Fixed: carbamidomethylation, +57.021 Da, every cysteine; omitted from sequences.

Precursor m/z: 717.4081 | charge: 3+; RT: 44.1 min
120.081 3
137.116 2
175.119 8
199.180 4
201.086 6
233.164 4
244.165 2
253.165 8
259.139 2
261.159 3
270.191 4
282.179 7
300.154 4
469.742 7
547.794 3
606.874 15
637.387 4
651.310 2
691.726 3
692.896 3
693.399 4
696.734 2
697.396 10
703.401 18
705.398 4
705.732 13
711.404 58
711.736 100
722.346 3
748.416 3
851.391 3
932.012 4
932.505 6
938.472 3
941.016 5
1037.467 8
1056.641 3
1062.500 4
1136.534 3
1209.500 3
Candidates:
* IRPNREGDREAIVAALLTR - highly likely, 90%
Modified residues: none; Formula: C91H160N32O28; Precursor mass error: -2.6 ppm; Cleavages seen: 6 of 18; Protein match: Probable ATP-dependent RNA helicase DDX27 (DDX27, Q96GQ7); Location: 411-429; Order taken from the database: I1-R2, P3-R5, G7-D8, E10-T18
Fragment annotation: y1+ = 175.12, int. EA = 201.09, b2-NH3+ = 253.17, y2-NH3+ = 259.14, b2+ = 270.19, b8++ = 469.74, b9++ = 547.79, y11++ = 606.87, b5+ = 637.39, y13++ = 692.90, y13++ isotope = 693.40, precursor-H2O+++ = 711.40, precursor-NH3+++ = 711.74, b6-H2O+ = 748.42, y17-H2O++ = 932.01, y17-NH3++ = 932.51, b8+ = 938.47, y17++ = 941.02, y10+ = 1056.64

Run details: Source organism: Homo sapiens. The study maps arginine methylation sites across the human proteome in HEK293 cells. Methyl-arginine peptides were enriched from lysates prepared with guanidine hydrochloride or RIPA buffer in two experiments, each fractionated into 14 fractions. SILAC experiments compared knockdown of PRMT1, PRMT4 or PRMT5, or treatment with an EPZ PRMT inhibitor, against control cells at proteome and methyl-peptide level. Conditions of this sample: strain: HEK293; material: cells; extract: total proteome; method: SILAC labelling; fraction: 05. Digestion was done with trypsin. Fragmentation: HCD.